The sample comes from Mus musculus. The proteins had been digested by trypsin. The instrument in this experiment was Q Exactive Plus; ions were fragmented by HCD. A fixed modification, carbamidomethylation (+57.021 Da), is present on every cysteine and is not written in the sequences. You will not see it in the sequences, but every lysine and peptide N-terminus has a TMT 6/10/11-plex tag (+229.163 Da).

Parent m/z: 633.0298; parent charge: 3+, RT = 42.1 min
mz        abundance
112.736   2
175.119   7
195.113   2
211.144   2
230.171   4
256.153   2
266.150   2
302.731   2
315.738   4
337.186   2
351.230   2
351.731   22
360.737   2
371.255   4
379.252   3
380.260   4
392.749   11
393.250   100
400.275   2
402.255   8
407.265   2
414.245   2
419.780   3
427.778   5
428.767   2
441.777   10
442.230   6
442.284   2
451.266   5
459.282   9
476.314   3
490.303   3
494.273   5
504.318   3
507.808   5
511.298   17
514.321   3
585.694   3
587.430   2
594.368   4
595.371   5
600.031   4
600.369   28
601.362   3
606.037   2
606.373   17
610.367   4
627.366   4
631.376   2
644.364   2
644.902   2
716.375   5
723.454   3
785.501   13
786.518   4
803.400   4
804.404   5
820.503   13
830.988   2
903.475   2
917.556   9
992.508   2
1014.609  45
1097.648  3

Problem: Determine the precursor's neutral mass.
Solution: The expression (m/z − 1.00728) × 3 evaluates to 1896.068 Da.

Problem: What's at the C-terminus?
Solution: It is arginine (R).

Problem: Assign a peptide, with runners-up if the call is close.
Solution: KDT[Phospho]PPPLVPPAAR [0.99]

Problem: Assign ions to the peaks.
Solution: b3-H3PO4++ = 393.250 | y10+ = 1014.609 | parent-H3PO4+++ = 600.369 | b2++ = 351.731 | y5+ = 511.298 | y8+ = 820.503 | b4-H3PO4++ = 441.777 | y9++ = 459.282 | y9+ = 917.556 | y1+ = 175.119 | y10++ = 507.808 | y5-NH3+ = 494.273 | b7-H3PO4++ = 595.371 | y6+ = 610.367 | tag ion = 230.171 | internal PPPLV = 504.318 | b5-H3PO4++ = 490.303 | y11-H3PO4+ = 1097.648 | y7+ = 723.454 | internal PPAA = 337.186 | y4+ = 414.245 | internal PPLV = 407.265 | b8-H3PO4++ = 644.902 | y5++ = 256.153 | internal PP = 195.113 | internal PPA = 266.150 | internal PL = 211.144 | b7++ = 644.364 | b1+ = 587.430

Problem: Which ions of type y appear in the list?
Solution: y1, y4, y5, y6, y7, y8, y9 and y10.

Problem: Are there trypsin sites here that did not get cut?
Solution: 1 found, after K1.

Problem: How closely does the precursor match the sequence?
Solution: Taking 633.0286 as the calculated m/z, the error equals +1.9 ppm.

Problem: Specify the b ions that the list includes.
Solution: b1, b2 and b7.